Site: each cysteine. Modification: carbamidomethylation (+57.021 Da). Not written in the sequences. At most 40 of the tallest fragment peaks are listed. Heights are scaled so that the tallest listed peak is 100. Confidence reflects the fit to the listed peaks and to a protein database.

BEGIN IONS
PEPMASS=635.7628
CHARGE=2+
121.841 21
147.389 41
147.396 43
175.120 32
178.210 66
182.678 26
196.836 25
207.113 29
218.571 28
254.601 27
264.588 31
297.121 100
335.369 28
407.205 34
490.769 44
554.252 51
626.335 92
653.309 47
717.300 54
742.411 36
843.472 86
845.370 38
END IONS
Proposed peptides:
1. (pyro)-QGQEQYM(ox)TMR: favoured, 80%
2. (pyro)-QGQEQYMTM(ox)R: outside chance, 20%
Fragment annotation, assuming the first: y1 (175.12); b3 (297.12); y3 (407.21); y4 (554.25); y5-CH4SO (653.31); y5 (717.30); y6 (845.37)

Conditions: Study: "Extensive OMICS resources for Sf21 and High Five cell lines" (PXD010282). Species in the dataset: Spodoptera frugiperda and Trichoplusia ni. Sample conditions: strain: High Five; material: cells; extract: tryptic peptides, high pH reversed-phase prefractionated; method: MaxQuant Andromeda peak list, HCD FTMS. The digesting enzyme was trypsin. Fragment m/z values are singly charged equivalents where a charge could be assigned, and as recorded otherwise.